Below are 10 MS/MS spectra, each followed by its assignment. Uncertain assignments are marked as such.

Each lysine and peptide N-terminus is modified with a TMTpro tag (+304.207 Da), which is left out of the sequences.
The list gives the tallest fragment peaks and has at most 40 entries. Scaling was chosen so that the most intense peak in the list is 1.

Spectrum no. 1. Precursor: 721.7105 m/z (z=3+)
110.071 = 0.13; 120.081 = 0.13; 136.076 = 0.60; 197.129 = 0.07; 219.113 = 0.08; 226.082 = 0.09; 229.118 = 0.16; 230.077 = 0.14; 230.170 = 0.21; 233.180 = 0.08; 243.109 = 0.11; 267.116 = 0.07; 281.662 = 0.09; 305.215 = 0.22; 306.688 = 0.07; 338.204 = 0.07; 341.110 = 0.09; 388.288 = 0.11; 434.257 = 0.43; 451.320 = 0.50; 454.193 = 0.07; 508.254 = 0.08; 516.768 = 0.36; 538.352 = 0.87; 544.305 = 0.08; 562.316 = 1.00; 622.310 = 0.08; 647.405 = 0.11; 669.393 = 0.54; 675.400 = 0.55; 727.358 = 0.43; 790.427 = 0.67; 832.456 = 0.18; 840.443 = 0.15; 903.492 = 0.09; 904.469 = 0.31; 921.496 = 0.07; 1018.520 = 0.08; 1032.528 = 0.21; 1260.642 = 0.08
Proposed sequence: EQLDNQLDAYMSK
Confidence: very high
Other candidates: -
Intensity explained: 73%; From protein: Chromatin target of PRMT1 protein (CHTOP, Q9Y3Y2); Measured neutral mass: 2162.110 Da
Fragment ions:
451.320: y1
538.352: y2
669.393: y3
832.456: y4
903.492: y5
1018.520: y6
434.257: b1
562.316: b2
675.400: b3
790.427: b4
904.469: b5
1032.528: b6
1260.642: b8
544.305: b2-18
647.405: a3
229.118: LD internal
230.077: DN internal
243.109: NQ internal
136.076: immonium Y
305.215: cleaved tag

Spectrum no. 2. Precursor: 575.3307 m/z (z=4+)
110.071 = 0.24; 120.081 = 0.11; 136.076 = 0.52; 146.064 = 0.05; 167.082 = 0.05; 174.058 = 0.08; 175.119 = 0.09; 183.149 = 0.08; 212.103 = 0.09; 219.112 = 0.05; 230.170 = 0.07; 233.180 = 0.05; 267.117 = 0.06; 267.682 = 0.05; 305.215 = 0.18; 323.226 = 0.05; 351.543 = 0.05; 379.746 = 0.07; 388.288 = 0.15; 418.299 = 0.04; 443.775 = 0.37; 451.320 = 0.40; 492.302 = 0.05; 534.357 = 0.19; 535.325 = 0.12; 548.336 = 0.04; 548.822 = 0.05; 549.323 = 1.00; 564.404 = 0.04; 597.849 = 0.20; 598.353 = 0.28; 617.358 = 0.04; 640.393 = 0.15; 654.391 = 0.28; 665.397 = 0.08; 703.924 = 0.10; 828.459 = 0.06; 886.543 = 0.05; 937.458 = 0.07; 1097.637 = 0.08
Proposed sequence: RTPVQPNPIVYMM(+15.99)K
Confidence: high
Other candidates: -
Intensity explained: 69%; From protein: NADH dehydrogenase [ubiquinone] 1 beta subcomplex subunit 10 (NDUFB10, O96000); Measured neutral mass: 2297.294 Da
Fragment ions:
451.320: y1
598.353: y2
379.746: b4^2+
886.543: b5
443.775: b5^2+
492.302: b6^2+
1097.637: b7
549.323: b7^2+
597.849: b8^2+
654.391: b9^2+
703.924: b10^2+
534.357: y2-64
665.397: y3-64
828.459: y4-64
212.103: PN internal
136.076: immonium Y
305.215: cleaved tag

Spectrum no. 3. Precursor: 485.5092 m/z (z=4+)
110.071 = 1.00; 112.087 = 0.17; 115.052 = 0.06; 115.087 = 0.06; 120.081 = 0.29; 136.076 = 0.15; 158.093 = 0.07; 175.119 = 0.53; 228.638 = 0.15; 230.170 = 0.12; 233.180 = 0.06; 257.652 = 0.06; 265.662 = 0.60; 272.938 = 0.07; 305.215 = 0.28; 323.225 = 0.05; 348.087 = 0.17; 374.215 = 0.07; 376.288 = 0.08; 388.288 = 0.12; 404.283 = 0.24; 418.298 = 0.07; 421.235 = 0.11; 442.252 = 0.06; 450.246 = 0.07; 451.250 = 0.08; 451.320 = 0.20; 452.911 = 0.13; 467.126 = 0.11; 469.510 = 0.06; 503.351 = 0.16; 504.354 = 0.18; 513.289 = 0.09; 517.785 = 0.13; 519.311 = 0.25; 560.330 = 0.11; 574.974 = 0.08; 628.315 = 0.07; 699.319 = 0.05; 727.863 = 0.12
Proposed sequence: VDMLRDIM(+15.99)DAQRR
Confidence: moderate
Other candidates: VDM(+15.99)LRDIMDAQRR, very low
Localization is not certain.
From protein: Signal recognition particle receptor subunit alpha (SRPRA, P08240); Measured neutral mass: 1938.008 Da
Fragment ions (first sequence):
175.119: y1
265.662: y4^2+
404.283: b1
519.311: b2
517.785: b6^2+
158.093: y1-17
442.252: y3-17
513.289: y4-17
628.315: y5-17
376.288: a1
469.510: prec-64^4+
112.087: immonium R-17
305.215: cleaved tag

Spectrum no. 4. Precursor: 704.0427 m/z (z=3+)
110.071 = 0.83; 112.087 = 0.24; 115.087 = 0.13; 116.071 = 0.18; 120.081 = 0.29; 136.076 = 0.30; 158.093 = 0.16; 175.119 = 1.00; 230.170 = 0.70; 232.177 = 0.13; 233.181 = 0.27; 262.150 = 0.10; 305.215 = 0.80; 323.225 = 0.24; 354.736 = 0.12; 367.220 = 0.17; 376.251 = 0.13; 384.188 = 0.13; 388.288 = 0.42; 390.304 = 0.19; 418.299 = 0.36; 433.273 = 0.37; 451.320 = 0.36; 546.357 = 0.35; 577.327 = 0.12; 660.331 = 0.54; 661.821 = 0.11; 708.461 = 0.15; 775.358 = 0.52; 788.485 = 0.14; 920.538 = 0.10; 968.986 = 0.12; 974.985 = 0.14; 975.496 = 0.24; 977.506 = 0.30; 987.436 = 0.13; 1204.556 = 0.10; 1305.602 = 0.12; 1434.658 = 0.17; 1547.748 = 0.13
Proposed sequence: QILETMQNDRTTISR
Confidence: very high
Other candidates: -
Intensity explained: 34%; From protein: Golgin subfamily A member 2 (GOLGA2, Q08379); Measured neutral mass: 2109.106 Da
Fragment ions:
175.119: y1
262.150: y2
577.327: y5
367.220: y6^2+
433.273: b1
546.357: b2
788.485: b4
158.093: y1-17
1434.658: y12-17
1547.748: y13-17
112.087: immonium R-17
305.215: cleaved tag

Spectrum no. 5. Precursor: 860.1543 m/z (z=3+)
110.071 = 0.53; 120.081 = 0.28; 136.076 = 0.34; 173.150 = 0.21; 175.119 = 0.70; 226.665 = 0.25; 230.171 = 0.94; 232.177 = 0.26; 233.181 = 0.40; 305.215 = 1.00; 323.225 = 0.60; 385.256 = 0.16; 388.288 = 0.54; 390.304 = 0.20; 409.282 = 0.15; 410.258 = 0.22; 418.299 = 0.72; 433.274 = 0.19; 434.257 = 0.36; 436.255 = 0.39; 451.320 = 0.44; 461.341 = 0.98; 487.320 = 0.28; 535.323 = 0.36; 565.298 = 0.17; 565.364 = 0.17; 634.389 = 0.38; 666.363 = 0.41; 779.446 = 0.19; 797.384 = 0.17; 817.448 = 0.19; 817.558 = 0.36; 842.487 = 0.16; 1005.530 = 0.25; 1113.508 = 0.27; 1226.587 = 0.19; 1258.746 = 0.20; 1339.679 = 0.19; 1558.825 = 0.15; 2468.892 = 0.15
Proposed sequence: EMSGSTSELLIKENK
Confidence: high
Other candidates: -
Intensity explained: 20%; From protein: E3 ubiquitin-protein ligase RAD18 (RAD18, Q9NS91); Measured neutral mass: 2577.441 Da
Fragment ions:
451.320: y1
565.364: y2
434.257: b1
565.298: b2
1113.508: b8
1226.587: b9
1339.679: b10
305.215: cleaved tag

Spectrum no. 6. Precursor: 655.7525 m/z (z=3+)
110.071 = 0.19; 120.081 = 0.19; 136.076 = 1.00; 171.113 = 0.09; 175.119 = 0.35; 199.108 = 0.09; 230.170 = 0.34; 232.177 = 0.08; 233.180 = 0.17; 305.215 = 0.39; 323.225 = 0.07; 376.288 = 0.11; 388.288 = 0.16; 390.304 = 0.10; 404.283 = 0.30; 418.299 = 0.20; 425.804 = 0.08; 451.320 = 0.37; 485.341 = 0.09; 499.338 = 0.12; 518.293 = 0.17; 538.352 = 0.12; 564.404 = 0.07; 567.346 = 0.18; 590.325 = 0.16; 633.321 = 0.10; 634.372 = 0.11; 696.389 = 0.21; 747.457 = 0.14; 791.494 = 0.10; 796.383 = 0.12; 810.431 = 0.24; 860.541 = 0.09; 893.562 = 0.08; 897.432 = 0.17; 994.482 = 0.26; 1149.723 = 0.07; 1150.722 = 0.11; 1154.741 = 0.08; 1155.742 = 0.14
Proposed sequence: KLFIGM(+15.99)ISK
Confidence: moderate
Other candidates: -
Measured neutral mass: 1964.236 Da
Fragment ions:
451.320: y1
538.352: y2
425.804: b2^2+
499.338: b3^2+
791.494: y5-64
120.081: immonium F
305.215: cleaved tag

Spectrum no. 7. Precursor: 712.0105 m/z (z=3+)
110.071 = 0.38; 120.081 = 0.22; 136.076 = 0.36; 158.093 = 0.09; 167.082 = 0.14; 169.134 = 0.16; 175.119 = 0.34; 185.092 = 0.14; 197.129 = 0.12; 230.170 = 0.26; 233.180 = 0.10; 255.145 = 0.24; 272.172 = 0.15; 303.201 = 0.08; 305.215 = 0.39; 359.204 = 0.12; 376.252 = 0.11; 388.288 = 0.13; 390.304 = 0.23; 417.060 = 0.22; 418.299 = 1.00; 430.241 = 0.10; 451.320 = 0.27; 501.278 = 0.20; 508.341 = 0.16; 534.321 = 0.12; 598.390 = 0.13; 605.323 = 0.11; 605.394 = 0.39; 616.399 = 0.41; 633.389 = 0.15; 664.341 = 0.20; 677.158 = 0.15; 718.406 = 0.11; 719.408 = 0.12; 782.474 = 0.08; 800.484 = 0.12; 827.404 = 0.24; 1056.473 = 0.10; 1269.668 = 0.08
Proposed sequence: LPTPSMM(+15.99)NDYYAASPR
Confidence: low
Other candidates: LPTPSM(+15.99)MNDYYAASPR, low
Localization is not certain.
From protein: Zinc finger protein 638 (ZNF638, Q14966); Measured neutral mass: 2133.010 Da
Fragment ions (first sequence):
175.119: y1
272.172: y2
359.204: y3
430.241: y4
501.278: y5
664.341: y6
827.404: y7
1056.473: y9
418.299: b1
616.399: b3
800.484: b5
158.093: y1-17
255.145: y2-17
598.390: b3-18
782.474: b5-18
390.304: a1
167.082: PS-18 internal
185.092: PS internal
136.076: immonium Y
305.215: cleaved tag

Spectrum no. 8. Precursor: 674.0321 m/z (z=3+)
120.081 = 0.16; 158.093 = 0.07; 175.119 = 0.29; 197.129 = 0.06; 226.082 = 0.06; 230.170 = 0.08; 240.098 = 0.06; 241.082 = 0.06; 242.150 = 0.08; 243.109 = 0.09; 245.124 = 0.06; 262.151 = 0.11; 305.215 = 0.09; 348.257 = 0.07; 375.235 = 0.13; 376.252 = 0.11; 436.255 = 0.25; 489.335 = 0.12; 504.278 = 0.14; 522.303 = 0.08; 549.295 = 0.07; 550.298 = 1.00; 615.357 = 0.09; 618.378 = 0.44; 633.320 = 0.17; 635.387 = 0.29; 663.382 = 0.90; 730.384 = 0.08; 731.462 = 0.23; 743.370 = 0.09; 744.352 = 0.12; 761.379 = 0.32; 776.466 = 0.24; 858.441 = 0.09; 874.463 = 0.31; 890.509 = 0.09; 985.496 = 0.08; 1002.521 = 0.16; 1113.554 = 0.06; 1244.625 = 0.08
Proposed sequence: MNLLNQQIQEELSR
Confidence: very high
Other candidates: -
Intensity explained: 75%; From protein: Golgin subfamily B member 1 (GOLGB1, Q14789); Measured neutral mass: 2019.074 Da
Fragment ions:
175.119: y1
262.151: y2
375.235: y3
504.278: y4
633.320: y5
761.379: y6
874.463: y7
1002.521: y8
1244.625: y10
436.255: b1
550.298: b2
663.382: b3
776.466: b4
890.509: b5
158.093: y1-17
245.124: y2-17
743.370: y6-18
744.352: y6-17
985.496: y8-17
1113.554: y9-17
522.303: a2
635.387: a3
242.150: QI internal
243.109: NQ internal
305.215: cleaved tag

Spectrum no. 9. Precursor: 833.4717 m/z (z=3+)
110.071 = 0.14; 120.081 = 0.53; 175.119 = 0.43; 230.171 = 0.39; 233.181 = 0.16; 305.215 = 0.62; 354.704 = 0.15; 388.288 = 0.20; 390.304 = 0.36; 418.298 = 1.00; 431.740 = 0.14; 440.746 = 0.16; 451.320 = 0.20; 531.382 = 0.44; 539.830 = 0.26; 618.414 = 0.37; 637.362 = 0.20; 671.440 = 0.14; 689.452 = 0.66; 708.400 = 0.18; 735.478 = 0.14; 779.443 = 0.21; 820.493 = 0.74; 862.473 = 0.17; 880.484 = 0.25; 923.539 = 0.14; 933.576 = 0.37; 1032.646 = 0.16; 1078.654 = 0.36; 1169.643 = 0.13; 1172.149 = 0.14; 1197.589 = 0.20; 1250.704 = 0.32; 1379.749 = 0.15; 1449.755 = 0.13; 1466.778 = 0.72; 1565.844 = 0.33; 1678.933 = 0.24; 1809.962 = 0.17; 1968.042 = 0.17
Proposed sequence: LLSAMLVSEGDLTEQKR
Confidence: very high
Other candidates: -
Intensity explained: 69%; From protein: Sister chromatid cohesion protein PDS5 homolog A (PDS5A, Q29RF7); Measured neutral mass: 2497.393 Da
Fragment ions:
175.119: y1
735.478: y3
1078.654: y6
539.830: y6^2+
1250.704: y8
1379.749: y9
1466.778: y10
1565.844: y11
1678.933: y12
1809.962: y13
1968.042: y15
418.298: b1
531.382: b2
618.414: b3
689.452: b4
820.493: b5
933.576: b6
1032.646: b7
1449.755: y10-17
671.440: b4-18
390.304: a1
305.215: cleaved tag

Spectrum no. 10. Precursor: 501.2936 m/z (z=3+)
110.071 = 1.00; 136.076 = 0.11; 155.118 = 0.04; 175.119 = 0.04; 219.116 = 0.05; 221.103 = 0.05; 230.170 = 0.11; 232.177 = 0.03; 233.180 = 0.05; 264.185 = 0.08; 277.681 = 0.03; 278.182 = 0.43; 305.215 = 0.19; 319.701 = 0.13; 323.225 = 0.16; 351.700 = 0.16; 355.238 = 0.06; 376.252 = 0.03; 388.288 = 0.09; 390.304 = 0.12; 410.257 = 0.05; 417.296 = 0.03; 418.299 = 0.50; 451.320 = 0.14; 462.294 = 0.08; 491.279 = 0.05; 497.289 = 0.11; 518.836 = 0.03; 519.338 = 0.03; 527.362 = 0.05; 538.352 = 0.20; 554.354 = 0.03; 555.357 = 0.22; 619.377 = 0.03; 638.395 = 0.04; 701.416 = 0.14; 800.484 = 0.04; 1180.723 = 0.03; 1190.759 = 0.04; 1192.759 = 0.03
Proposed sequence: IHM(+15.99)VYSK
Confidence: very high
Other candidates: -
Intensity explained: 69%; From protein: U1 small nuclear ribonucleoprotein 70 kDa (SNRNP70, P08621); Measured neutral mass: 1500.859 Da
Fragment ions:
451.320: y1
538.352: y2
701.416: y3
800.484: y4
418.299: b1
555.357: b2
278.182: b2^2+
351.700: b3^2+
638.395: b3-64
390.304: a1
527.362: a2
110.071: immonium H
136.076: immonium Y
305.215: cleaved tag

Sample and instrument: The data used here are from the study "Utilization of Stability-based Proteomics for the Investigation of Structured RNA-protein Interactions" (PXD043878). Sample origin: Homo sapiens. Experimental condition: strain: LNCaP; material: nuclear lysate. The protein sample was treated with trypsin for digestion. Acquisition details: instrument Orbitrap Exploris 480, fragmentation HCD.